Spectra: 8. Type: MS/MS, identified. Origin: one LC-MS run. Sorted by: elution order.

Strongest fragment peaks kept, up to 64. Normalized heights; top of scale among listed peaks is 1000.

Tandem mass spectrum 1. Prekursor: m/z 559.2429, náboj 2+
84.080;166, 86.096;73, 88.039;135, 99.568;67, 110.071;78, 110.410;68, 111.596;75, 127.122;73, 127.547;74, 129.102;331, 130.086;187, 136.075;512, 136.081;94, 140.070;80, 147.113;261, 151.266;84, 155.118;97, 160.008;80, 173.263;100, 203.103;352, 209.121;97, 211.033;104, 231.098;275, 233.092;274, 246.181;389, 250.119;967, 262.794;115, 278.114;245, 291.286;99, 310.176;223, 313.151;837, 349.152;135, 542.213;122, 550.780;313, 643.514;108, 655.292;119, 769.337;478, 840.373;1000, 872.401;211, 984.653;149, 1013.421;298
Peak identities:
147.113	y1
310.176	y2
655.292	y5
769.337	y6
840.373	y7
278.114	b2
349.152	b3
129.102	y1-H2O
130.086	y1-NH3
250.119	a2
84.080	imm(K-NH3)
136.075	imm(Y)
Match: NYANSEEYK (99%)
Elemental formula: C48H68N12O19
Calculated mass: 1116.4724 Da
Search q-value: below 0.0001

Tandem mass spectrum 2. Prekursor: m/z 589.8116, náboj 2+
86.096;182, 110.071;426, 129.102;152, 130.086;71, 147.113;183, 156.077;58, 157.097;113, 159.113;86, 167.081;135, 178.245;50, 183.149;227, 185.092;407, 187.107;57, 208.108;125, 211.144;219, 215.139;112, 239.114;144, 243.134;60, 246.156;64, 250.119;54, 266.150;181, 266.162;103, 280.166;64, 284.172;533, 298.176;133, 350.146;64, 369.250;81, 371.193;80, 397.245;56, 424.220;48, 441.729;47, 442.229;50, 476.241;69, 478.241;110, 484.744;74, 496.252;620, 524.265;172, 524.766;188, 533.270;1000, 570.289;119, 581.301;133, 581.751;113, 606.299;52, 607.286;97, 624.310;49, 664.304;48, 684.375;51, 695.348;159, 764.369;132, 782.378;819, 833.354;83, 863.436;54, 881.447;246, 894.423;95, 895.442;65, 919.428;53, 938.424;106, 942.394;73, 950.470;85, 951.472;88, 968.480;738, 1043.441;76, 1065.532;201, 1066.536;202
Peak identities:
147.113	y1
284.172	y2
496.252	y4
624.310	y5
695.348	y6
782.378	y7
881.447	y8
968.480	y9
484.744	y9^2
1065.532	y10
533.270	y10^2
211.144	b2
298.176	b3
397.245	b4
129.102	y1-H2O
130.086	y1-NH3
266.162	y2-H2O
478.241	y4-H2O
606.299	y5-H2O
607.286	y5-NH3
764.369	y7-H2O
863.436	y8-H2O
950.470	y9-H2O
524.265	y10-H2O^2
280.166	b3-H2O
183.149	a2
369.250	a4
581.301	precursor-NH3^2
157.097	internal PS-CO
159.113	internal SV-CO
167.081	internal PS-H2O
185.092	internal PS
187.107	internal SV
350.146	internal PDH
371.193	internal PSVS
442.229	internal PSVSA
570.289	internal PSVSAQ
86.096	imm(L/I)
110.071	imm(H)
524.766	y10-H2O^2 13C
951.472	y9-H2O 13C
1066.536	y10 13C
Match: IPSVSAQPDHK (99%)
Elemental formula: C51H83N15O17
Calculated mass: 1177.6091 Da
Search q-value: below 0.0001

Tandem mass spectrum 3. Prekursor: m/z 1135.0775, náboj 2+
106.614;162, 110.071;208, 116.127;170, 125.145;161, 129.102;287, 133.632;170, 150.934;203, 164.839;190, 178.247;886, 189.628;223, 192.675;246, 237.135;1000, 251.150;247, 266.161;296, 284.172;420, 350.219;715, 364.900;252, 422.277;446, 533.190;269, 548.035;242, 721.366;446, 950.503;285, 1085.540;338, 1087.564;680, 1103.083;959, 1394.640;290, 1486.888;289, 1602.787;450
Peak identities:
284.172	y2
950.503	y8
1087.564	y9
1602.787	y15
1085.540	y20^2
237.135	b2
350.219	b3
129.102	y1-H2O
266.161	y2-H2O
1103.083	precursor-CH4SO^2
110.071	imm(H)
Match: VHLM(+15.99)GLTSNGGVHSSLEHLHK (90%)
Elemental formula: C97H157N31O30S
Calculated mass: 2268.1433 Da
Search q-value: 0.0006
Protein: 2,3-bisphosphoglycerate-independent phosphoglycerate mutase (gpmI, A0A2D3NC18)

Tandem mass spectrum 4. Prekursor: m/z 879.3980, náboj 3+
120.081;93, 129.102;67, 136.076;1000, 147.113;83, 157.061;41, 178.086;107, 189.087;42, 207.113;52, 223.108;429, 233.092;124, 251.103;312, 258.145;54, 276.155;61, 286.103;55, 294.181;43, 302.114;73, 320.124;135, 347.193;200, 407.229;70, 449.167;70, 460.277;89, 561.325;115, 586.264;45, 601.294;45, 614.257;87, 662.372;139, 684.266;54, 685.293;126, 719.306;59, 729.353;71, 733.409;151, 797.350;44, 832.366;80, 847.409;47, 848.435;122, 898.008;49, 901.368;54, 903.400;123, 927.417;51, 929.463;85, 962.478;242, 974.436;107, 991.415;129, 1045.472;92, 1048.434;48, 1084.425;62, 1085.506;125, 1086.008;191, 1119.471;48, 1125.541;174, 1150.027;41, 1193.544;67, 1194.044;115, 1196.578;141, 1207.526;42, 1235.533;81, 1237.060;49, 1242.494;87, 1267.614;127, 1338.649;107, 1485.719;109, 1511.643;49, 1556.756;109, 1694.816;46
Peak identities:
147.113	y1
294.181	y2
684.266	y5
797.350	y6
1084.425	y9
1242.494	y11
129.102	y1-H2O
120.081	imm(F)
136.076	imm(Y)
Match: IDRVKEMDPFYGTGDDIC(+57.02)DDFK (90%)
Elemental formula: C114H170N28O40S2
Calculated mass: 2635.1571 Da
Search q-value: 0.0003
Likely co-fragmented peptide: TRDDIQLSPGQSM(+15.99)QDGVGFISFEAPNDTRPHIITIKPYK (5+), giving y3 407.229, b5 601.294, b6 729.353, b8 929.463

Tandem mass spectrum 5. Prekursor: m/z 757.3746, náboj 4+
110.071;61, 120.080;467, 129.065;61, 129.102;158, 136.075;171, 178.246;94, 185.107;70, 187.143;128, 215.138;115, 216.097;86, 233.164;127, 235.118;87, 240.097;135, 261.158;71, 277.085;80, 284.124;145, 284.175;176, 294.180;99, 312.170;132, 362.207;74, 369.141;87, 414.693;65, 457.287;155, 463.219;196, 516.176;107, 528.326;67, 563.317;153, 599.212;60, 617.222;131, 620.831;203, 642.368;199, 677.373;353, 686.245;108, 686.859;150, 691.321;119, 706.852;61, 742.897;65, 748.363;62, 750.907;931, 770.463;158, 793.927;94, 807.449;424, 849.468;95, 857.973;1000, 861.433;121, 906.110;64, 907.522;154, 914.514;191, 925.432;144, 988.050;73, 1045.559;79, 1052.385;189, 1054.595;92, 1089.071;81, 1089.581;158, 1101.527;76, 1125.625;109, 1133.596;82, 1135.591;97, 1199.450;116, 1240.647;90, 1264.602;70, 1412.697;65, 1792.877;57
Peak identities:
457.287	y4
528.326	y5
642.368	y6
770.463	y7
907.522	y8
1054.595	y9
1125.625	y10
563.317	y10^2
1240.647	y11
620.831	y11^2
677.373	y12^2
750.907	y13^2
807.449	y14^2
857.973	y15^2
914.514	y16^2
988.050	y17^2
1045.559	y18^2
1089.071	y19^2
1052.385	b9
1199.450	b10
129.102	y1-H2O
240.097	b2-H2O
369.141	b3-H2O
516.176	b4-H2O
617.222	b5-H2O
187.143	internal IT-CO
215.138	internal IT
216.097	internal SQ
233.164	internal FI-CO
261.158	internal FI
277.085	internal EM(+15.99)
362.207	internal FIT
463.219	internal SDFI
110.071	imm(H)
120.080	imm(F)
1089.581	y19^2 13C
Match: EQEM(+15.99)TSQSDFITLFIDAFHKNAPGRK (99%)
Elemental formula: C133H204N36O43S
Calculated mass: 3025.4604 Da
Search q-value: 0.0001

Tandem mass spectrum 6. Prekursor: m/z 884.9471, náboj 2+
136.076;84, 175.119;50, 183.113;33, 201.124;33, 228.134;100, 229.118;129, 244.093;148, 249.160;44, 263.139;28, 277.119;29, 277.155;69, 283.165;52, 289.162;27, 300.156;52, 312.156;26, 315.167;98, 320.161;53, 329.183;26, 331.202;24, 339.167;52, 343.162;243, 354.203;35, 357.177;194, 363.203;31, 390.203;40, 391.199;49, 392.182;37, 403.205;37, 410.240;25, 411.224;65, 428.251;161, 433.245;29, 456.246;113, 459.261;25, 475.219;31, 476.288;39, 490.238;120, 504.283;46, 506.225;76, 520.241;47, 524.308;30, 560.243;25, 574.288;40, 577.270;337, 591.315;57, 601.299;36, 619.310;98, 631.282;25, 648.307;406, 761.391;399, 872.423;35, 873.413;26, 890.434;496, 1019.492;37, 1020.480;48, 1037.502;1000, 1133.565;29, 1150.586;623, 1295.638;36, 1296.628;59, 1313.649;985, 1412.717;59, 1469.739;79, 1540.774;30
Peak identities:
175.119	y1
289.162	y2
403.205	y3
490.238	y4
577.270	y5
648.307	y6
761.391	y7
890.434	y8
1037.502	y9
1150.586	y10
1313.649	y11
1412.717	y12
1469.739	y13
1540.774	y14
229.118	b2
300.156	b3
357.177	b4
456.246	b5
619.310	b6
560.243	y5-NH3
631.282	y6-NH3
872.423	y8-H2O
873.413	y8-NH3
1019.492	y9-H2O
1020.480	y9-NH3
1133.565	y10-NH3
1295.638	y11-H2O
1296.628	y11-NH3
339.167	b4-H2O
601.299	b6-H2O
201.124	a2
329.183	a4
428.251	a5
591.315	a6
228.134	internal AGV
244.093	internal DAG
249.160	internal YL-CO
263.139	internal VY
277.119	internal FE
277.155	internal YL
320.161	internal GVY
343.162	internal DAGV
390.203	internal LFE
391.199	internal AGVY
433.245	internal GVYL
136.076	imm(Y)
Match: LDAGVYLFELASSNNR (99%)
Elemental formula: C78H121N21O26
Calculated mass: 1767.8792 Da
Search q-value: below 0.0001

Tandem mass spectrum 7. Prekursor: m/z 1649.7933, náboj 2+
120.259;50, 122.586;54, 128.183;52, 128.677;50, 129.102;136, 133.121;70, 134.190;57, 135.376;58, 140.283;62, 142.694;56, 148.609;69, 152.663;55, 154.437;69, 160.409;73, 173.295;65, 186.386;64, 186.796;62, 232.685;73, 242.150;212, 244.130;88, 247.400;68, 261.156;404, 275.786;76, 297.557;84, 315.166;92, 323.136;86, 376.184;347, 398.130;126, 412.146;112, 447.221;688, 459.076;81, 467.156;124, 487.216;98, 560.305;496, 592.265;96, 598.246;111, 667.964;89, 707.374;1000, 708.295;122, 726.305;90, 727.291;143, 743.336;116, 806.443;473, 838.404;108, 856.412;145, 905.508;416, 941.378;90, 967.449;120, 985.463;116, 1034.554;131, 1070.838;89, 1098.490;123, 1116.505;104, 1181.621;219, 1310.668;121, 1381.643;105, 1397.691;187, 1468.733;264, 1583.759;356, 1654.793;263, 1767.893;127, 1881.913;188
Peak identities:
261.156	y2
376.184	y3
447.221	y4
560.305	y5
707.374	y6
806.443	y7
905.508	y8
1034.554	y9
1181.621	y10
1310.668	y11
1397.691	y12
1468.733	y13
1583.759	y14
1654.793	y15
1767.893	y16
1881.913	y17
242.150	b2
743.336	b8
856.412	b9
985.463	b10
1116.505	b11
129.102	y1-H2O
244.130	y2-NH3
726.305	b8-NH3
838.404	b9-H2O
967.449	b10-H2O
1098.490	b11-H2O
315.166	internal SLN
Match: LQQGDGGSLEMTSLNLADASEFEVVFLADNK (99%)
Elemental formula: C142H224N36O52S
Calculated mass: 3297.5711 Da
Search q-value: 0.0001

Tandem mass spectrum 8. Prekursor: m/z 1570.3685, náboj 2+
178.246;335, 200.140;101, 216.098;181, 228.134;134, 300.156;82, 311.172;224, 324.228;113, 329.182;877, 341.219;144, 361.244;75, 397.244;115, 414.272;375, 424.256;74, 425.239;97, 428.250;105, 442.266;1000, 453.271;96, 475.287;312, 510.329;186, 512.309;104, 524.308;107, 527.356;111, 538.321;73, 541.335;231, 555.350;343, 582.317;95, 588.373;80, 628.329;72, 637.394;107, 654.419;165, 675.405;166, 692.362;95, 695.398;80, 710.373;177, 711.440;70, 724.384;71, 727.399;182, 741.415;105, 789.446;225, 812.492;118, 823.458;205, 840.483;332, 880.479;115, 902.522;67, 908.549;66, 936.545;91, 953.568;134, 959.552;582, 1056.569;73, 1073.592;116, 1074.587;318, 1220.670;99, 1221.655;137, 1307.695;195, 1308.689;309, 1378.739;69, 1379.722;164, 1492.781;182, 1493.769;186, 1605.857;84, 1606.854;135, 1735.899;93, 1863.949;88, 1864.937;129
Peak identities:
361.244	y3
475.287	y4
588.373	y5
675.405	y6
789.446	y7
959.552	y9
1073.592	y10
1220.670	y11
1307.695	y12
1378.739	y13
1492.781	y14
1605.857	y15
1863.949	y17
329.182	b3
442.266	b4
555.350	b5
654.419	b6
711.440	b7
840.483	b8
953.568	b9
1056.569	y10-NH3
311.172	b3-H2O
424.256	b4-H2O
425.239	b4-NH3
538.321	b5-NH3
637.394	b6-NH3
823.458	b8-NH3
936.545	b9-NH3
414.272	a4
527.356	a5
812.492	a8
200.140	internal NL-CO
216.098	internal TN
228.134	internal NL
300.156	internal GEL
324.228	internal LPL
341.219	internal NLI
428.250	internal LNSI
453.271	internal ELPL
582.317	internal PLLEE
695.398	internal PLLEEL
1308.689	y12 13C
1606.854	y15 13C
Match: ITNLIVGELPLLEELNASFNGLNSINLTK (99%)
Elemental formula: C141H235N35O45
Calculated mass: 3138.7176 Da
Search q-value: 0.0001

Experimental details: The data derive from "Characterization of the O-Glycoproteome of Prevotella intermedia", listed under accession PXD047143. Organism of origin: Prevotella intermedia ATCC 25611 = DSM 20706. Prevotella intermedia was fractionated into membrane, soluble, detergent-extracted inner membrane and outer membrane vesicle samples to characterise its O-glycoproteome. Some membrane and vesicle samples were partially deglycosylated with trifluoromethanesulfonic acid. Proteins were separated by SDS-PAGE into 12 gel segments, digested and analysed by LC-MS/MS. Experimental condition: strain: ATCC 25611. The protein sample was treated with trypsin for digestion. Data were collected on Orbitrap Fusion Lumos.